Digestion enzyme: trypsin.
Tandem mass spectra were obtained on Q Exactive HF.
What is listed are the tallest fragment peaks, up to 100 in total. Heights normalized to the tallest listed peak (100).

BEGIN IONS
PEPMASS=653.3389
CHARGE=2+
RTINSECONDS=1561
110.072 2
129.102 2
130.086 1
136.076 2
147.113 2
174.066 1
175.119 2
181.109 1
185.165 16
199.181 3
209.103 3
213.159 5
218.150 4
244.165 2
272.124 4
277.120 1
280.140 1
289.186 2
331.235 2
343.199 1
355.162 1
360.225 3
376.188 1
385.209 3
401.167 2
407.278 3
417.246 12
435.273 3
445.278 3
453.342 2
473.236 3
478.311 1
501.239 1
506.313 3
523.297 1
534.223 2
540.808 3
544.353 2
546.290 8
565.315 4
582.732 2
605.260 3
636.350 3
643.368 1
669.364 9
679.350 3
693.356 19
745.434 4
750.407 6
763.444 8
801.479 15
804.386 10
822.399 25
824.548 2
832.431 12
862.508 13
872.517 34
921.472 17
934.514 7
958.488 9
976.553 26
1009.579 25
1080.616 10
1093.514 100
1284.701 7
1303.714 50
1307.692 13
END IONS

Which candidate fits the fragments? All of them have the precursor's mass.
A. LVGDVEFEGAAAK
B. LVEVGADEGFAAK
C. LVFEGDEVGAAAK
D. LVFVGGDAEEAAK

Choose A, LVGDVEFEGAAAK.

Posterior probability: 0.99
Explained peaks:
y11+ 1093.514
y8+ 822.399
y7+ 693.356
y9+ 921.472
a2+ 185.165
y5+ 417.246
y8-H2O+ 804.386
y6+ 546.290
b2+ 213.159
internal VGD 272.124
y2+ 218.150
b4+ 385.209
y4+ 360.225
y1+ 147.113
y3+ 289.186
y1-H2O+ 129.102
internal GDVE 401.167
y4-NH3+ 343.199
y1-NH3+ 130.086
internal EF 277.120
internal VEF 376.188
Apparently also in the isolation window: LIAHAGSLVNLAK (2+), giving y3+ 331.235, b4+ 435.273, y4+ 445.278, b8+ 763.444, y8+ 801.479, y9+ 872.517, b10+ 976.553, y10+ 1009.579, y11+ 1080.616